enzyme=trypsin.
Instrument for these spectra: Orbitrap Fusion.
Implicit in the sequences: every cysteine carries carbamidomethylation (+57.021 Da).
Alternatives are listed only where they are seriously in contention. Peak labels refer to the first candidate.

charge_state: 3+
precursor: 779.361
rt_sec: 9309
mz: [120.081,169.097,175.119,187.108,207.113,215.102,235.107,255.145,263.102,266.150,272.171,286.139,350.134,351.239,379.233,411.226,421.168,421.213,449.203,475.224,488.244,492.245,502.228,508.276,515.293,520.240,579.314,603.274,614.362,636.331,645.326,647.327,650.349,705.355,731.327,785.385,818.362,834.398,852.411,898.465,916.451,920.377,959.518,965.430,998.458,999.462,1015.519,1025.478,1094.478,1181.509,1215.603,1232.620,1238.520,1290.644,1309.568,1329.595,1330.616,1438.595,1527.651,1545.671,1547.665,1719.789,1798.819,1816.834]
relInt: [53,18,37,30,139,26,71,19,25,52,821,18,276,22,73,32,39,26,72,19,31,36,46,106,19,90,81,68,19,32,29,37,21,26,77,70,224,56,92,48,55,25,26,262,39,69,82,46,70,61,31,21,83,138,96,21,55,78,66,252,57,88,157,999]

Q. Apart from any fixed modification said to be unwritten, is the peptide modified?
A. None to report.

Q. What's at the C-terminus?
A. R = arginine.

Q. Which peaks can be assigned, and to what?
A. imm F 120.08, internal-AP 169.10, y1 175.12, internal-DV-CO 187.11, a2 207.11, internal-DV 215.10, b2 235.11, y2-NH3 255.15, internal-FD 263.10, internal-APP 266.15, y2 272.17, internal-DVA 286.14, b3 350.13, internal-PPAI 379.23, internal-PAIE 411.23, internal-GSEF 421.17, b4 449.20, y4 488.24, a5 492.25, b5-H2O 502.23, internal-PPAIE 508.28, b5 520.24, internal-PPAIEA 579.31, y5 603.27, y6 731.33, b8 785.39, y7 818.36, b9 898.47, y8 965.43, y9 1094.48, y10 1181.51, y11 1238.52, y12 1309.57, y13 1438.60, y16 1719.79, y17-H2O 1798.82, y17 1816.83

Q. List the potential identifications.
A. SFDVAPPAIEAGSEFSQDTDPR
ID confidence: 99%

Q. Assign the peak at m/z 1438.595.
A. The ion y13 accounts for m/z 1438.595: the last 13 residues (EAGSEFSQDTDPR), charge 1+.